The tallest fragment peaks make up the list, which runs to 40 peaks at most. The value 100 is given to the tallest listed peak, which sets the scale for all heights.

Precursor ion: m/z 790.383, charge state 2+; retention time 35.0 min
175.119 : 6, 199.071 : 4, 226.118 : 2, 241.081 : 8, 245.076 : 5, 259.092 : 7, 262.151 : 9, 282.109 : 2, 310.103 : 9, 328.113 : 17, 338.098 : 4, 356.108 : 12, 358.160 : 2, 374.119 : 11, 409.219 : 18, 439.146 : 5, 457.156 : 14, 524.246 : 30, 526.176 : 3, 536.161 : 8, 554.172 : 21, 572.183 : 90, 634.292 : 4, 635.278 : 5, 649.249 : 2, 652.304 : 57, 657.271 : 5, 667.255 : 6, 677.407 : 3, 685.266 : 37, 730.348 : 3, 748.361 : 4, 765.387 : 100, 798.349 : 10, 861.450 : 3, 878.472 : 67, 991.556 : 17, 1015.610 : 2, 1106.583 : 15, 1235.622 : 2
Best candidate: QSEEDLLLQDFSR
Estimated probability: 0.99
Also possible: none close
Modifications: none
Elemental formula: C67H106N18O26
Theoretical neutral mass: 1578.7526 Da
Protein match: Translocon-associated protein subunit gamma (SSR3, Q9UNL2)
Order not fixed by the main ion series: Q1-E3
Assigned peaks:
175.119  y1
199.071  b2-NH3
241.081  internal EE-H2O
245.076  internal ED
259.092  internal EE
262.151  y2
328.113  b3-NH3
356.108  internal EED-H2O
358.160  internal EDL
374.119  internal EED
409.219  y3
457.156  b4-NH3
524.246  y4
572.183  b5-NH3
634.292  y5-H2O
635.278  y5-NH3
652.304  y5
685.266  b6-NH3
748.361  y6-NH3
765.387  y6
798.349  b7-NH3
861.450  y7-NH3
878.472  y7
991.556  y8
1106.583  y9
1235.622  y10

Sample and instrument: Derived from Homo sapiens. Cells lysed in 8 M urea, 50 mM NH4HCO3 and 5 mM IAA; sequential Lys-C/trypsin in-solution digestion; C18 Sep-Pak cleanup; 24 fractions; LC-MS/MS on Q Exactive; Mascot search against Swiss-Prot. The sample: run type: fraction series; strain: Hep3B; material: cells; health: hepatocellular carcinoma; method: Q Exactive, data-dependent LC-MS/MS; fraction: fraction 22. Fragmented by HCD.